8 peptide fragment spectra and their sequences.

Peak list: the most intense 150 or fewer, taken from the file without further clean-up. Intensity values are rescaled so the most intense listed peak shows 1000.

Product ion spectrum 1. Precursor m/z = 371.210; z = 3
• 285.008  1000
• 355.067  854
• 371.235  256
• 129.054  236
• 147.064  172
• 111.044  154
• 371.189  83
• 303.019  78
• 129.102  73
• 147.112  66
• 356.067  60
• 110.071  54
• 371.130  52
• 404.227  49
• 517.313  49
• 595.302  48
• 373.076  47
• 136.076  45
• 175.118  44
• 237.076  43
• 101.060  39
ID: KFQLADYVK
Confidence: very likely, 90%
Other contenders: none
Ions assigned: 129.102 is y1-H2O, 136.076 is imm Y, 147.112 is y1, 404.227 is b3, 517.313 is b4, 595.302 is y5

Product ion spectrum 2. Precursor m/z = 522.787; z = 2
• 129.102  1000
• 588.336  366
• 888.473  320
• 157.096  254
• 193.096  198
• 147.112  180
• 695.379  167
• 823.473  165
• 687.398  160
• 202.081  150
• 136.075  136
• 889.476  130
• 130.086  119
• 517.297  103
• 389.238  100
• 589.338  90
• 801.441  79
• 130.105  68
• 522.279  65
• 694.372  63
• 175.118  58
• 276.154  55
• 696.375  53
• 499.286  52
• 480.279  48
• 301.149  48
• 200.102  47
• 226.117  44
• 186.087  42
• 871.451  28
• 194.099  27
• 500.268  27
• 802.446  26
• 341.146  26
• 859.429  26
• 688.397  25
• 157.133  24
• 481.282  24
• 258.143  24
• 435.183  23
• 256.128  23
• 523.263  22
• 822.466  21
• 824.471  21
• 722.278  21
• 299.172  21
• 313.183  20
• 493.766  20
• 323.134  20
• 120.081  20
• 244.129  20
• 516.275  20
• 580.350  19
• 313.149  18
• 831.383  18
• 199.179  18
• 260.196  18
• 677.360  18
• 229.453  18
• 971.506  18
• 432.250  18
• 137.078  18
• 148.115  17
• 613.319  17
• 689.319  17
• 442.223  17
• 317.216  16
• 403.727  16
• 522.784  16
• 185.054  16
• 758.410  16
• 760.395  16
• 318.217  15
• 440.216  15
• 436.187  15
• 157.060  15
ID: GVSNVAQLEK
Confidence: near certain, 99%
Other contenders: none
Ions assigned: 129.102 is a2, 130.086 is y1-NH3, 130.105 is a2+i, 147.112 is y1, 148.115 is y1+i, 157.096 is b2, 200.102 is int(AQ), 202.081 is int(SN), 226.117 is b3-H2O, 244.129 is b3, 258.143 is y2-H2O, 276.154 is y2, 299.172 is int(VAQ), 301.149 is int(VSN), 313.183 is int(AQL), 341.146 is b4-NH3, 389.238 is y3, 440.216 is b5-NH3, 499.286 is y4-H2O, 500.268 is y4-NH3, 517.297 is y4, 522.784 is prec²⁺, 588.336 is y5, 589.338 is y5+i, 687.398 is y6, 688.397 is y6+i, 801.441 is y7, 802.446 is y7+i, 871.451 is y8-NH3, 888.473 is y8, 889.476 is y8+i

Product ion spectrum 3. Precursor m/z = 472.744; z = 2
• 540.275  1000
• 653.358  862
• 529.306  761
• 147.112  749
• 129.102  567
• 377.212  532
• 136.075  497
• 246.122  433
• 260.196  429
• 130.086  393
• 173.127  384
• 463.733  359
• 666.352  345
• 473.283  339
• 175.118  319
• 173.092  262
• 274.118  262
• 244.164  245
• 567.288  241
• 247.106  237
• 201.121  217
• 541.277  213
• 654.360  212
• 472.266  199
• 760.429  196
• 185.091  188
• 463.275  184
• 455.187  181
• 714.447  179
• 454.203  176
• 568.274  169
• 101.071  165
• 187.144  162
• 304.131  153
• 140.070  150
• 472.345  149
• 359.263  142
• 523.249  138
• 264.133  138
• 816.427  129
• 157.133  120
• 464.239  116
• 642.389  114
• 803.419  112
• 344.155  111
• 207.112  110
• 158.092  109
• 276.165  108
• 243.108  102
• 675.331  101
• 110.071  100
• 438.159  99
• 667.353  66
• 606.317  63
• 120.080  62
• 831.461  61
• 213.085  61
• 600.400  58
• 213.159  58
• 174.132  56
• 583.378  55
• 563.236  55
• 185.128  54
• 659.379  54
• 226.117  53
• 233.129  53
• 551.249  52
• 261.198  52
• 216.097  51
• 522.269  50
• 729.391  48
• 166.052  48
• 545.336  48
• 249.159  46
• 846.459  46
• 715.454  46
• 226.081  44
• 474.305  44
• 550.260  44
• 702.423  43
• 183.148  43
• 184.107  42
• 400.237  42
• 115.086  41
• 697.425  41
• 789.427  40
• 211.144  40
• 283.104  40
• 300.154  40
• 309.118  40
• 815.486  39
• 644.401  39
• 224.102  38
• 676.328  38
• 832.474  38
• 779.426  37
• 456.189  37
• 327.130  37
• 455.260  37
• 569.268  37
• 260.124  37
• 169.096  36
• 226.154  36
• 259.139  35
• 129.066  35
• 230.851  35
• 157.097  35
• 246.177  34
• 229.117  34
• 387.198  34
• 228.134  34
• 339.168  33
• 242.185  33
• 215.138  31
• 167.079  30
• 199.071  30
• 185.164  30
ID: QYLYTTR
Confidence: near certain, 99%
Other contenders: none
Ions assigned: 101.071 is a1, 136.075 is imm Y, 158.092 is y1-NH3, 175.118 is y1, 259.139 is y2-NH3, 264.133 is a2, 274.118 is b2-H2O, 276.165 is y2, 377.212 is y3, 387.198 is b3-H2O, 463.733 is prec-H2O²⁺, 464.239 is prec-H2O²⁺+i, 522.269 is y4-H2O, 523.249 is y4-NH3, 540.275 is y4, 541.277 is y4+i, 550.260 is b4-H2O, 551.249 is b4-NH3, 568.274 is b4, 653.358 is y5, 654.360 is y5+i, 816.427 is y6

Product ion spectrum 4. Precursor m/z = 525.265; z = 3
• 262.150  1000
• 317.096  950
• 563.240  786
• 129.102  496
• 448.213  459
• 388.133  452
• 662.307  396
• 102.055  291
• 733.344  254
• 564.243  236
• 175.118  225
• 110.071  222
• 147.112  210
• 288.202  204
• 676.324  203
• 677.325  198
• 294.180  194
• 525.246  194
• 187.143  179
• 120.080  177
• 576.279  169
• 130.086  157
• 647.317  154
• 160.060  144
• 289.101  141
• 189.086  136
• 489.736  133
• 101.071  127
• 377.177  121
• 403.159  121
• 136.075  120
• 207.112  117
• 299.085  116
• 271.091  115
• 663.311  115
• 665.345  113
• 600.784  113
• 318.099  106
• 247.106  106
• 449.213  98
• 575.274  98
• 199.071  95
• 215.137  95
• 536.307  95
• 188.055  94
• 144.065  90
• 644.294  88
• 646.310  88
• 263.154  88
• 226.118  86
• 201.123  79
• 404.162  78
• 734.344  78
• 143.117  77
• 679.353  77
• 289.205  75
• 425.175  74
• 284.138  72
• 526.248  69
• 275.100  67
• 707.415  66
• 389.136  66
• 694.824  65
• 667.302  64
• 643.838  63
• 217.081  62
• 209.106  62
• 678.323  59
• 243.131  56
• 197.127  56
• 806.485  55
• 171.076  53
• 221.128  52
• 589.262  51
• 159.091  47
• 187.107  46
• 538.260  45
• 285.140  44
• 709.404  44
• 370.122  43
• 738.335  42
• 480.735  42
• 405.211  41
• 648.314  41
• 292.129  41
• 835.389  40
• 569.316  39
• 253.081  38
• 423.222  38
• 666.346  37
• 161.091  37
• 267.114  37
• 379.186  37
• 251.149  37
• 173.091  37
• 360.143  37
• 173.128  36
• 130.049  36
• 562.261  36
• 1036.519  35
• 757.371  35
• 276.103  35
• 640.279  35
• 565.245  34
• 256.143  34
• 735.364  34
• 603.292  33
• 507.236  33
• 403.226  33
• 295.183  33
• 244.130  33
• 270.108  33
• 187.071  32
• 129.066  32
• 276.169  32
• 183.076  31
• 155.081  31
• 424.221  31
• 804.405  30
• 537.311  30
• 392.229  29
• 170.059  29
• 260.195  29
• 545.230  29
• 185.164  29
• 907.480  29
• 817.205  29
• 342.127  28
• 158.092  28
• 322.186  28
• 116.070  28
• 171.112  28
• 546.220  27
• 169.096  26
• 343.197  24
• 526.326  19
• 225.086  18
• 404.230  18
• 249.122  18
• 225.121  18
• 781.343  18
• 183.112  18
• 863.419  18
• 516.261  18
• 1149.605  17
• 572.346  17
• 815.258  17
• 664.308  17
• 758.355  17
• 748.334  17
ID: DTAHLENKELEFK
Confidence: near certain, 99%
Other contenders: none
Ions assigned: 102.055 is imm E, 110.071 is imm H, 120.080 is imm F, 129.102 is y1-H2O, 130.086 is y1-NH3, 147.112 is y1, 189.086 is a2, 199.071 is b2-H2O, 217.081 is b2, 270.108 is b3-H2O, 276.169 is y2-H2O, 294.180 is y2, 295.183 is y2+i, 405.211 is y3-H2O, 423.222 is y3, 425.175 is b4, 536.307 is y4, 537.311 is y4+i, 538.260 is b5, 576.279 is b10²⁺, 643.838 is y10²⁺, 665.345 is y5, 666.346 is y5+i, 667.302 is b6, 679.353 is y11²⁺, 781.343 is b7, 907.480 is y7, 1036.519 is y8, 1149.605 is y9

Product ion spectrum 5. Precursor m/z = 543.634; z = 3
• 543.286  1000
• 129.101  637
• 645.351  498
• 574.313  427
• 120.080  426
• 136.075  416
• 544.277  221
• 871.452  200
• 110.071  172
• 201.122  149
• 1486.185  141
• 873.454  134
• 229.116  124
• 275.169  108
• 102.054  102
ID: LKAEQSVDIAAEVAGK
Confidence: very likely, 90%
Other contenders: none
Ions assigned: 102.054 is imm E, 129.101 is y1-H2O, 275.169 is y3, 574.313 is y6, 645.351 is y7, 871.452 is b8, 873.454 is y9

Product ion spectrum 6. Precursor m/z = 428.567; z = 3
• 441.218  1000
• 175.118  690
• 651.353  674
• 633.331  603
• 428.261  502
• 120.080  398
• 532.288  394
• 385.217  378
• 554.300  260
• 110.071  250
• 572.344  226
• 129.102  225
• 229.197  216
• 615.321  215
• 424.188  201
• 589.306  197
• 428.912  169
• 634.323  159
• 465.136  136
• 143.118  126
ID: LRDFTPLHER
Confidence: near certain, 99%
Other contenders: none
Ions assigned: 110.071 is imm H, 120.080 is imm F, 175.118 is y1, 385.217 is b3, 424.188 is y3-NH3, 441.218 is y3, 532.288 is b4, 554.300 is y4, 615.321 is b5-H2O, 633.331 is b5, 634.323 is y5-NH3, 651.353 is y5

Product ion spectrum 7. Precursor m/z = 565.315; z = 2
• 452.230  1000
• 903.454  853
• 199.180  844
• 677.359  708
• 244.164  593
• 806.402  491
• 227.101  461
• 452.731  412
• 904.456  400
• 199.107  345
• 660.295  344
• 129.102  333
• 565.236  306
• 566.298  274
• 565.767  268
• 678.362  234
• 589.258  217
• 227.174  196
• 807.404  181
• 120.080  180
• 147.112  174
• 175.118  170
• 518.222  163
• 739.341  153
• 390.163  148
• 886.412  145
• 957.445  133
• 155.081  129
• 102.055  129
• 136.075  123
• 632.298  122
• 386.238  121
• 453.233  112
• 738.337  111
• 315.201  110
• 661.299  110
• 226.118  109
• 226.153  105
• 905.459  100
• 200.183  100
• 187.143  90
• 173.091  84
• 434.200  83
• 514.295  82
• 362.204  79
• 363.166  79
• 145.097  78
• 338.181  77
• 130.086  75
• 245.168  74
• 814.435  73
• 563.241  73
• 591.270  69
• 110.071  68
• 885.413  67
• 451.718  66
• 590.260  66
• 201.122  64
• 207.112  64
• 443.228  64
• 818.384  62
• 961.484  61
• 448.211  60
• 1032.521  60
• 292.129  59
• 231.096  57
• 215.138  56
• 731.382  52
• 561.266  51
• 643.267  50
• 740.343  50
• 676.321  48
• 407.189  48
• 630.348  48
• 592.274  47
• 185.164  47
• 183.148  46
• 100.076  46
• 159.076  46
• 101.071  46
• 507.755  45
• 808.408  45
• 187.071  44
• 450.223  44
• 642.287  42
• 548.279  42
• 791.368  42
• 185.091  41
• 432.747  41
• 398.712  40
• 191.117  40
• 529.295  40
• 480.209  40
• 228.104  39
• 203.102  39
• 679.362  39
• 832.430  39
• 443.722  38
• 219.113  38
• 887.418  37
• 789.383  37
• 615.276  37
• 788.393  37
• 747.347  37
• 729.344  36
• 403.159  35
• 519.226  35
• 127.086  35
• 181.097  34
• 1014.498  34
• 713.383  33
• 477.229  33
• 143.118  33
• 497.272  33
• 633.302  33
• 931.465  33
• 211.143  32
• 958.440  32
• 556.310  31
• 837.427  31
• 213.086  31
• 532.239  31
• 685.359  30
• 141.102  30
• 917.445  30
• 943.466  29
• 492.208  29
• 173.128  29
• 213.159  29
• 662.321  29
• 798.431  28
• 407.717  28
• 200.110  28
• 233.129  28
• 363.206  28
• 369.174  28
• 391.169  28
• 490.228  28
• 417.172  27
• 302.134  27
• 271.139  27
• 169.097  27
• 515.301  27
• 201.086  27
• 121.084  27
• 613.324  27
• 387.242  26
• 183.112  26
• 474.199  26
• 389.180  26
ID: LLPEYQAAPK
Confidence: near certain, 99%
Other contenders: none
Ions assigned: 101.071 is imm Q, 102.055 is imm E, 129.102 is y1-H2O, 130.086 is y1-NH3, 136.075 is imm Y, 141.102 is int(AP-CO), 147.112 is y1, 169.097 is int(AP), 183.148 is int(LP-CO), 199.107 is int(PE-CO), 199.180 is a2, 200.110 is int(PE-CO)+i, 200.183 is a2+i, 211.143 is int(LP), 226.153 is y2-H2O, 227.101 is int(PE), 227.174 is b2, 228.104 is int(PE)+i, 244.164 is y2, 245.168 is y2+i, 271.139 is int(QAA), 292.129 is int(YQ), 315.201 is y3, 363.166 is int(YQA), 386.238 is y4, 387.242 is y4+i, 390.163 is int(PEY), 391.169 is int(PEY)+i, 434.200 is int(YQAA), 443.228 is y8-H2O²⁺, 452.230 is y8²⁺, 452.731 is y8²⁺+i, 453.233 is y8²⁺+2i, 492.208 is int(EYQA), 497.272 is y5-NH3, 514.295 is y5, 515.301 is y5+i, 518.222 is int(PEYQ), 519.226 is int(PEYQ)+i, 556.310 is prec-H2O²⁺, 589.258 is int(PEYQA), 590.260 is int(PEYQA)+i, 660.295 is int(PEYQAA), 661.299 is int(PEYQAA)+i, 677.359 is y6, 678.362 is y6+i, 679.362 is y6+2i, 788.393 is y7-H2O, 806.402 is y7, 807.404 is y7+i, 808.408 is y7+2i, 903.454 is y8, 904.456 is y8+i, 905.459 is y8+2i

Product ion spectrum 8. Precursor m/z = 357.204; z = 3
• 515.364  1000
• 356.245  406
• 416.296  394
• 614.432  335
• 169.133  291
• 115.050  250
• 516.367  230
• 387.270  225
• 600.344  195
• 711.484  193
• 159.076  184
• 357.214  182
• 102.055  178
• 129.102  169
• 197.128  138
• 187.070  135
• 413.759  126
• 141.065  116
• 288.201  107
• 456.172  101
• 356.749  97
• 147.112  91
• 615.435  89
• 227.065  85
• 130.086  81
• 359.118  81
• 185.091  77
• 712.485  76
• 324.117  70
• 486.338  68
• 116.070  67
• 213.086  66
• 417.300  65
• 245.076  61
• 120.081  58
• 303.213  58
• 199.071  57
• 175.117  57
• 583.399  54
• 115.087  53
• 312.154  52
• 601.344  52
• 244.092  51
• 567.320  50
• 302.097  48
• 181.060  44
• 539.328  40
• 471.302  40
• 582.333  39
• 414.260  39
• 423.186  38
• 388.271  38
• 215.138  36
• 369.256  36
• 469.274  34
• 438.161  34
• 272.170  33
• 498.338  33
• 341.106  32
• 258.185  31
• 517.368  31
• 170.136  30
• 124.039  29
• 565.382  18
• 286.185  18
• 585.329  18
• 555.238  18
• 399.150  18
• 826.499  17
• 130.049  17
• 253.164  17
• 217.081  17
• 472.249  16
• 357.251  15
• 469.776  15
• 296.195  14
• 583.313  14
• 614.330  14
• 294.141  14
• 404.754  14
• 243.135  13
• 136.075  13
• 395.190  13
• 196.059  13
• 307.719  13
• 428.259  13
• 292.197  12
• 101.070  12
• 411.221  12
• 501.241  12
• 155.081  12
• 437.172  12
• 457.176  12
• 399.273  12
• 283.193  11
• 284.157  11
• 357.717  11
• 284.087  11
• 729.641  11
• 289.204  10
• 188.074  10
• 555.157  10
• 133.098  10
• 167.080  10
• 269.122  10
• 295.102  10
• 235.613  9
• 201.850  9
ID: GGEDPVVIRK
Confidence: near certain, 99%
Other contenders: none
Ions assigned: 102.055 is imm E, 115.050 is b2, 129.102 is y1-H2O, 130.086 is y1-NH3, 147.112 is y1, 159.076 is int(GE-CO), 169.133 is int(PV-CO), 170.136 is int(PV-CO)+i, 185.091 is int(DP-CO), 187.070 is int(GE), 188.074 is int(GE)+i, 197.128 is int(PV), 213.086 is int(DP), 217.081 is int(ED-CO), 227.065 is int(ED-H2O), 244.092 is b3, 245.076 is int(ED), 258.185 is y4²⁺, 284.087 is int(GED-H2O), 286.185 is y2-NH3, 296.195 is int(PVV), 302.097 is int(GED), 303.213 is y2, 307.719 is y5²⁺, 312.154 is int(DPV), 341.106 is b4-H2O, 359.118 is b4, 369.256 is int(VIR), 399.150 is int(GEDP), 399.273 is y3-NH3, 404.754 is y7-H2O²⁺, 411.221 is int(DPVV), 413.759 is y7²⁺, 414.260 is y7²⁺+i, 416.296 is y3, 417.300 is y3+i, 438.161 is b5-H2O, 456.172 is b5, 457.176 is b5+i, 469.274 is y8-H2O²⁺, 469.776 is y8-H2O²⁺+i, 498.338 is y4-NH3, 515.364 is y4, 516.367 is y4+i, 517.368 is y4+2i, 555.238 is b6, 565.382 is int(PVVIR), 614.432 is y5, 615.435 is y5+i, 711.484 is y6, 712.485 is y6+i

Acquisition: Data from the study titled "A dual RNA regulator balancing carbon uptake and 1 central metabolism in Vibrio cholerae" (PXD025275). This sample is of Vibrio cholerae O1 biovar El Tor str. N16961 origin. Sample details: material: cell lysate immunoprecipitate; genotype: wild type with SPA-tagged vcdP over-expression plasmid; treatment: anti-FLAG pull-down; medium: LB; time: mid-log phase. Digested with trypsin. The fragmentation method was HCD, and the measurements were made on Q Exactive Plus.